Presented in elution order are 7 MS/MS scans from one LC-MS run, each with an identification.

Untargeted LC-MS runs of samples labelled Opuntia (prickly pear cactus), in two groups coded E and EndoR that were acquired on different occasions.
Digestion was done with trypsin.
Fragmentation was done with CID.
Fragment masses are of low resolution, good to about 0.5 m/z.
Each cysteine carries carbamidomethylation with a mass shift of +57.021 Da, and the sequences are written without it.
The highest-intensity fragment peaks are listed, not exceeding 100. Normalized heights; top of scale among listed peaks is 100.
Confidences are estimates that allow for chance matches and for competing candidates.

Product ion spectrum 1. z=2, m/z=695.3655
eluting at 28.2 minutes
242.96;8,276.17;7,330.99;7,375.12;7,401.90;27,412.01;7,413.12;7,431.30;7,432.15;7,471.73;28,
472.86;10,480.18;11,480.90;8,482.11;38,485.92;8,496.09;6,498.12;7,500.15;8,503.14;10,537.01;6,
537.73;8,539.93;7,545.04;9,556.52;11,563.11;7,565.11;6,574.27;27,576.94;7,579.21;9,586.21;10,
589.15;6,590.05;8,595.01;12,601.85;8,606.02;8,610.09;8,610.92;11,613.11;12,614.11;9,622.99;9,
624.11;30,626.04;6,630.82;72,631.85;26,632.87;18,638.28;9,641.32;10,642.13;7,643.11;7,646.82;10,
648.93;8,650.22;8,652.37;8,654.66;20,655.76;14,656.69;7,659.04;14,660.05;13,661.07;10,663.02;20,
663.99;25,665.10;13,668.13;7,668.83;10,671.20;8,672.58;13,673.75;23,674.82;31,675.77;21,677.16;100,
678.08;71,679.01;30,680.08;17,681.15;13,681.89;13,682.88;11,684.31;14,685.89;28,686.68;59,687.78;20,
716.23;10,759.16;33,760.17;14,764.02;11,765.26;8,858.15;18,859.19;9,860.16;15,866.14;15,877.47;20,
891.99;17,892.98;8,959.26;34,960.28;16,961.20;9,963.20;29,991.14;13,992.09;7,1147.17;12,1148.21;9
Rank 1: LESTTVQQQVEK
How sure: 90%
Also possible: none close
Precursor error: +1.2 ppm
Bond coverage: 6 of 11
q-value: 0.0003
Neutral mass: 1388.716 Da
Order not shown by the fragments: L1-E2, S3-T4, V10-K12
Fragment annotation:
| m/z | ion |
|---|---|
| 242.96 | b2 |
| 375.12 | y3 |
| 480.18 | y8++ |
| 503.14 | y4 |
| 574.27 | y10++ |
| 613.11 | b6-H2O or y5-H2O |
| 759.16 | y6 |
| 760.17 | y6 isotope |
| 858.15 | y7 |
| 859.19 | y7 isotope |
| 959.26 | y8 |
| 960.28 | y8 isotope |

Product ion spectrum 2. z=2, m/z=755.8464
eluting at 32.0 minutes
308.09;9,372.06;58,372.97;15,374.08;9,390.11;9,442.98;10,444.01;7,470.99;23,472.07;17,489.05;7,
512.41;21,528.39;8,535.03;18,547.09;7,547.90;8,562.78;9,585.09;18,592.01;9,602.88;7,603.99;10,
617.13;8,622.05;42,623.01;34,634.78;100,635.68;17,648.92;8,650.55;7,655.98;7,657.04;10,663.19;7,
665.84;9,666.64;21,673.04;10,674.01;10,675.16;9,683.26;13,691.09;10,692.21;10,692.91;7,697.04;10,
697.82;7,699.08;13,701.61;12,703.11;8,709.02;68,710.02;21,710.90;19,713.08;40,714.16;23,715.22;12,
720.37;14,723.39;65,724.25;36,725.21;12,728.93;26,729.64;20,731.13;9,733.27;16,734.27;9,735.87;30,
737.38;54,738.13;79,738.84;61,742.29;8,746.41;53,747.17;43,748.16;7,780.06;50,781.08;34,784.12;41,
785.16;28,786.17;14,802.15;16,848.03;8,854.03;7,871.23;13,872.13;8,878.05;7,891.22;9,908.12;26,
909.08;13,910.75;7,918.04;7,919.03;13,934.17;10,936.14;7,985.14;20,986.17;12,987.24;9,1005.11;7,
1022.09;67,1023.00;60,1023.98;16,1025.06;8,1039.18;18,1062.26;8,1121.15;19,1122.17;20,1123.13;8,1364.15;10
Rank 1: EIM[Oxidation]VNQASSCDLK
How sure: 99%
Also possible: none close
Precursor error: -1.4 ppm
Bond coverage: 8 of 12
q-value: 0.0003
Neutral mass: 1509.678 Da
Order not shown by the fragments: E1-I2, C10-K13
Fragment annotation:
| m/z | ion |
|---|---|
| 372.06 | b3-H2O |
| 372.97 | b3-H2O isotope |
| 390.11 | b3 |
| 470.99 | b4-H2O |
| 489.05 | b4 |
| 535.03 | y4 |
| 585.09 | b5-H2O |
| 602.88 | b5 |
| 603.99 | y5-H2O |
| 622.05 | y5 |
| 634.78 | y11++ |
| 691.09 | y12++ or y6-H2O |
| 709.02 | y6 |
| 710.02 | y6 isotope |
| 713.08 | b6-H2O |
| 714.16 | b6-H2O isotope |
| 731.13 | b6 |
| 746.41 | precursor-H2O++ |
| 780.06 | y7 |
| 784.12 | b7-H2O |
| 802.15 | b7 |
| 871.23 | b8-H2O |
| 908.12 | y8 |
| 909.08 | y8 isotope |
| 1005.11 | y9-NH3 |
| 1022.09 | y9 |
| 1121.15 | y10 |

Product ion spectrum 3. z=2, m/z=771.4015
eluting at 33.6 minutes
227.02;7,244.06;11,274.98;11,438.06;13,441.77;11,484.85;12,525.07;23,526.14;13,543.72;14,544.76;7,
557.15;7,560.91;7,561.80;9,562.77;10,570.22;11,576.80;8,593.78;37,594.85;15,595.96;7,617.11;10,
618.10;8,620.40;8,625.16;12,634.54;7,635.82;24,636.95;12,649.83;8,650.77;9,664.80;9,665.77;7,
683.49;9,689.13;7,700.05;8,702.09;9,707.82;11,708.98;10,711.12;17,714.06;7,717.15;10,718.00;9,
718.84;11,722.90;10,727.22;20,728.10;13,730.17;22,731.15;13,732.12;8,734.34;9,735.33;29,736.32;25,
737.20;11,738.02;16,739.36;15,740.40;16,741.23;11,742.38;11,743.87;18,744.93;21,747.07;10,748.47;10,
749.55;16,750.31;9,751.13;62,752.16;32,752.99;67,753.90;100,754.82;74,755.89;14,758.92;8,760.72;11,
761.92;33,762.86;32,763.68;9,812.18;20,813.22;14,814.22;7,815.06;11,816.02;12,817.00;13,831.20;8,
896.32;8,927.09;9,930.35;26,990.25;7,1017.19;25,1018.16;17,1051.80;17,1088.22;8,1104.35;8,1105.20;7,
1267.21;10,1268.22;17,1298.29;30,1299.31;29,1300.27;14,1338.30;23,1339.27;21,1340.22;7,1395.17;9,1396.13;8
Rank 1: SRPIYITGESYAGK
How sure: 99%
Also possible: none close
Precursor error: -0.1 ppm
Bond coverage: 9 of 13
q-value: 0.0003
Neutral mass: 1540.788 Da
Order not shown by the fragments: S1-R2, P3-I4, G8-E9, G13-K14
Fragment annotation:
| m/z | ion |
|---|---|
| 227.02 | b2-NH3 |
| 244.06 | b2 |
| 274.98 | y3 |
| 438.06 | y4 |
| 525.07 | y5 |
| 617.11 | b5 |
| 649.83 | y12++ |
| 702.09 | a6 |
| 711.12 | y7 |
| 730.17 | b6 |
| 731.15 | b6 isotope |
| 761.92 | precursor-H2O++ |
| 812.18 | y8 |
| 831.20 | b7 |
| 1017.19 | b9 |
| 1018.16 | b9 isotope |
| 1088.22 | y10 |
| 1104.35 | b10 |
| 1105.20 | b10 isotope |
| 1267.21 | b11 |
| 1298.29 | y12 |
| 1299.31 | y12 isotope |
| 1338.30 | b12 |
| 1339.27 | b12 isotope |

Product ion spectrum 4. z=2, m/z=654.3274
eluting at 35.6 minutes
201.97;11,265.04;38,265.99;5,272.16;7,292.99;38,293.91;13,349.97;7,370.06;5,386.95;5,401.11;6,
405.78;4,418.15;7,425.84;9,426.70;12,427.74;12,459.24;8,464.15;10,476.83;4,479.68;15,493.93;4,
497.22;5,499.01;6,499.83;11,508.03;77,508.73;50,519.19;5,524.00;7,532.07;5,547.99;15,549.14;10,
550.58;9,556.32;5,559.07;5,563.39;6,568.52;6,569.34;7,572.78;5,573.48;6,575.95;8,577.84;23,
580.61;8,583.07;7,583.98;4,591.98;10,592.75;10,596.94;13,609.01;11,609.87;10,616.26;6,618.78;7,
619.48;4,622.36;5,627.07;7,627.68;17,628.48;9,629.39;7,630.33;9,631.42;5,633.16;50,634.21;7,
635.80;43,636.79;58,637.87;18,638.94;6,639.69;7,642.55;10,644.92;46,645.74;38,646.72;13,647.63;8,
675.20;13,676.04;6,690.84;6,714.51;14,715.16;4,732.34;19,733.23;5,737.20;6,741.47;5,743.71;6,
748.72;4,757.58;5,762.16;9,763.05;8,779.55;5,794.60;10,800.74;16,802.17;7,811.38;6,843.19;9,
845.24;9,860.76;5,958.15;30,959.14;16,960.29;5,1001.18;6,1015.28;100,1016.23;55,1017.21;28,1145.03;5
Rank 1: YEGPEVNTSLAK
How sure: 99%
Also possible: none close
Precursor error: -0.2 ppm
Bond coverage: 6 of 11
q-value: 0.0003
Neutral mass: 1306.640 Da
Order not shown by the fragments: Y1-E2, P4-E5, S9-K12
Fragment annotation:
| m/z | ion |
|---|---|
| 265.04 | a2 |
| 292.99 | b2 |
| 349.97 | b3 |
| 401.11 | y4-NH3 |
| 418.15 | y4 |
| 479.68 | y9++ |
| 508.03 | y10++ |
| 519.19 | y5 |
| 547.99 | a5 |
| 575.95 | b5 |
| 616.26 | y6-NH3 |
| 633.16 | y6 |
| 634.21 | y6 isotope |
| 644.92 | precursor-H2O++ |
| 675.20 | b6 |
| 676.04 | b6 isotope |
| 715.16 | y7-NH3 |
| 732.34 | y7 |
| 733.23 | y7 isotope |
| 843.19 | y8-H2O |
| 958.15 | y9 |
| 959.14 | y9 isotope |
| 1015.28 | y10 |
| 1016.23 | y10 isotope |

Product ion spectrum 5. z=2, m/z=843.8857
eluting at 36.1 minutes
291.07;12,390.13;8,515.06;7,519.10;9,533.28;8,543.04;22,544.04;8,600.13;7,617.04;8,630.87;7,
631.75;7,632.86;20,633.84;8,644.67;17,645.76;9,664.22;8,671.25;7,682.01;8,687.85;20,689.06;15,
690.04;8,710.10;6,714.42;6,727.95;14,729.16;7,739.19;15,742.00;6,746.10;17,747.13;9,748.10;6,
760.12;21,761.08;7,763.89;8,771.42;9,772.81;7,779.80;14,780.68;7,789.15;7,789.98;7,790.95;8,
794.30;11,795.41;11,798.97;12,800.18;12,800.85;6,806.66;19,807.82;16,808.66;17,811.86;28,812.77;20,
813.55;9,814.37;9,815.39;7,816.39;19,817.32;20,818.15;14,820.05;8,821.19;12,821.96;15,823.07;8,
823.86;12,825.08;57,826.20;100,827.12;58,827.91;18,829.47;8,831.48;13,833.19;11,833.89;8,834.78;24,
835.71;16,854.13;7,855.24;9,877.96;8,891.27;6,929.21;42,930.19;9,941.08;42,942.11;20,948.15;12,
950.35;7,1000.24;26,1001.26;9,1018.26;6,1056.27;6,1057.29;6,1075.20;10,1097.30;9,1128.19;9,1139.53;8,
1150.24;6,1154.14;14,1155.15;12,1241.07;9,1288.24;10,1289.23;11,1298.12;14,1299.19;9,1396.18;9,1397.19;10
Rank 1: GAM[Oxidation]LGSGGVSDGYEVGSK
How sure: 99%
Also possible: none close
Precursor error: +0.1 ppm
Bond coverage: 7 of 17
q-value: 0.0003
Neutral mass: 1685.757 Da
Order not shown by the fragments: G1-S6, G7-V9, G12-Y13, G16-K18
Fragment annotation:
| m/z | ion |
|---|---|
| 291.07 | y3 |
| 390.13 | y4 |
| 519.10 | y5 |
| 533.28 | b6 |
| 664.22 | y6-H2O |
| 739.19 | y7 |
| 833.19 | b10 |
| 834.78 | precursor-H2O++ |
| 941.08 | y9 |
| 942.11 | y9 isotope |

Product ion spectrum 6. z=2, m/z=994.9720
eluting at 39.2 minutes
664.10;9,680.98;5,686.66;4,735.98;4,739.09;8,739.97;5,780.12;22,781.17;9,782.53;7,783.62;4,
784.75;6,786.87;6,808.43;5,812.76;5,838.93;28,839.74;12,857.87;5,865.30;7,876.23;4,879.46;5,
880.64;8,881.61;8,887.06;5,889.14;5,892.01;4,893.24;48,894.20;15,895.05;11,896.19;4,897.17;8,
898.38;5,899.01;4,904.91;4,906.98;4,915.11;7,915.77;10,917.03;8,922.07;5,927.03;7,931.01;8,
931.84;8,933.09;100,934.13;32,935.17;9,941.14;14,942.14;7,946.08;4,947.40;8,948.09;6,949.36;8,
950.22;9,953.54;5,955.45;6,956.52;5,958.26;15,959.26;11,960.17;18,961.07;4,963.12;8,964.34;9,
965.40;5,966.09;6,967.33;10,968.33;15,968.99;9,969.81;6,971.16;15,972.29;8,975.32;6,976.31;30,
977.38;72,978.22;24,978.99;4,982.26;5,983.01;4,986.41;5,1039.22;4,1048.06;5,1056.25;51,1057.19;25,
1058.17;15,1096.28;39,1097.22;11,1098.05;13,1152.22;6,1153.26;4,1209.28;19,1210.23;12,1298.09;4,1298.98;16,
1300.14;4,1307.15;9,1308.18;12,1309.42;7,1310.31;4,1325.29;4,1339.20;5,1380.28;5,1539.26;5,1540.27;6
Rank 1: AHQICAVLYPGDTTEEGK
How sure: 99%
Also possible: none close
Precursor error: -0.8 ppm
Bond coverage: 5 of 17
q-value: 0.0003
Neutral mass: 1987.929 Da
Order not shown by the fragments: A1-A6, P10-D12, T13-K18
Fragment annotation:
| m/z | ion |
|---|---|
| 664.10 | y6 |
| 680.98 | b6 |
| 780.12 | b7 |
| 781.17 | b7 isotope |
| 865.30 | a8 |
| 876.23 | b8-NH3 |
| 893.24 | b8 |
| 894.20 | b8 isotope |
| 915.11 | y9-H2O |
| 933.09 | y9 |
| 934.13 | y9 isotope |
| 1039.22 | b9-NH3 |
| 1056.25 | b9 |
| 1057.19 | b9 isotope |
| 1096.28 | y10 |
| 1097.22 | y10 isotope |
| 1209.28 | y11 |
| 1210.23 | y11 isotope |
| 1325.29 | b12 |

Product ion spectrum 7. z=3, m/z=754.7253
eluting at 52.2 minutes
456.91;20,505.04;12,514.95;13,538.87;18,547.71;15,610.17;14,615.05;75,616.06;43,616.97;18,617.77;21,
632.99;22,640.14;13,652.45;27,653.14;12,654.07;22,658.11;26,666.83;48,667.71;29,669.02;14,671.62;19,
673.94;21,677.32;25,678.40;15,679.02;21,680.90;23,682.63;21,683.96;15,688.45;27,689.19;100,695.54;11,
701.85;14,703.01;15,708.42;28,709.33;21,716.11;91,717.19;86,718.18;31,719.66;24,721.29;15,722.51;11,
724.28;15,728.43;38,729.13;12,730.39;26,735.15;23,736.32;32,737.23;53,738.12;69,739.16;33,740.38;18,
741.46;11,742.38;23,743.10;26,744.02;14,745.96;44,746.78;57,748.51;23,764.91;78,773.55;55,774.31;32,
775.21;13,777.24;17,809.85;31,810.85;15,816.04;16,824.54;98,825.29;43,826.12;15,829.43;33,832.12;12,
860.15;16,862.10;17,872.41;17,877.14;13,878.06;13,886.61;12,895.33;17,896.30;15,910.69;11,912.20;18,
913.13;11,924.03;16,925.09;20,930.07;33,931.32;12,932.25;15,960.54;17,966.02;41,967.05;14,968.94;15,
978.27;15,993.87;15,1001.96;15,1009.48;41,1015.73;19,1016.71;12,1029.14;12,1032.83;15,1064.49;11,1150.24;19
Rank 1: SGQAISLKEDGFVTLTPNQEK
How sure: 99%
Also possible: none close
Precursor error: +0.1 ppm
Bond coverage: 6 of 20
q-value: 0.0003
Neutral mass: 2261.154 Da
Order not shown by the fragments: S1-I5, S6-V13, P17-Q19, E20-K21
Fragment annotation:
| m/z | ion |
|---|---|
| 456.91 | b5 |
| 615.05 | y5 |
| 666.83 | b13++ |
| 716.11 | y6 |
| 773.55 | b15++ |
| 824.54 | b16++ |
| 829.43 | y7 |
| 930.07 | b18++ or y8 |
| 993.87 | b19++ |